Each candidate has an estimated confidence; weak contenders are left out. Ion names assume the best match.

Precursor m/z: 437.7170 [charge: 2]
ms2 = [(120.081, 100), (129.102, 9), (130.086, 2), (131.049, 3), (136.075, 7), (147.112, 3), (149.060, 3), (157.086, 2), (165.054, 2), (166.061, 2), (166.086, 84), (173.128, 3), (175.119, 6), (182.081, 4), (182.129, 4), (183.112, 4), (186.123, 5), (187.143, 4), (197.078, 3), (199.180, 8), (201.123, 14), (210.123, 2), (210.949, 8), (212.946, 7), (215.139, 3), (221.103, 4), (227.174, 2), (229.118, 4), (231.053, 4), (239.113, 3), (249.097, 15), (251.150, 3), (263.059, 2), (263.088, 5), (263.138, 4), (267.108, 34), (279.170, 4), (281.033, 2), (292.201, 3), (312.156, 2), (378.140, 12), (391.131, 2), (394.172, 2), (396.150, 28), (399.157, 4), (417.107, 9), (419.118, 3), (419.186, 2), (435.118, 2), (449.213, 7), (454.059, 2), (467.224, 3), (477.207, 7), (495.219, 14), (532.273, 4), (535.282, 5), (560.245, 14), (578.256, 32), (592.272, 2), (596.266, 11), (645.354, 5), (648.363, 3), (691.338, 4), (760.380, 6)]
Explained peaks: 166.09 [y1]; 279.17 [y2]; 267.11 [b2]; 396.15 [b3]; 495.22 [b4]; 596.27 [b5]; 249.10 [b2-H2O]; 378.14 [b3-H2O]; 477.21 [b4-H2O]; 578.26 [b5-H2O]; 691.34 [b6-H2O]; 239.11 [a2]; 467.22 [a4]; 173.13 [int(VT-CO)]; 183.11 [int(VT-H2O)]; 187.14 [int(TI-CO)]; 201.12 [int(VT)]; 215.14 [int(TI)]; 229.12 [int(EV)]; 120.08 [imm F]
Proposed peptide: EHEVTIF
Conf.: confident
Modifications: none; Theoretical neutral mass: 873.4232 Da; Precursor error: -4.3 ppm; Explained intensity: 68%; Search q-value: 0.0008; Taxon: Homo sapiens; Measured neutral mass: 873.419 Da; Stretches of unproven order: E1-H2

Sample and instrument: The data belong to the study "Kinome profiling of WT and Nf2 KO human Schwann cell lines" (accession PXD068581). Organism(s): Homo sapiens. Conditions of this sample: strain: hTERT ipn02.3 2lambda Schwann cell line; material: cultured Schwann cells; genotype: NF2 knockout; clone: NF2 knockout clone 3; medium: DMEM with 10% fetal bovine serum; extract: multiplexed kinase inhibitor bead (MIB) enrichment. Cleaved with trypsin. The measurements used Q Exactive HF as the mass spectrometer and HCD for fragmentation.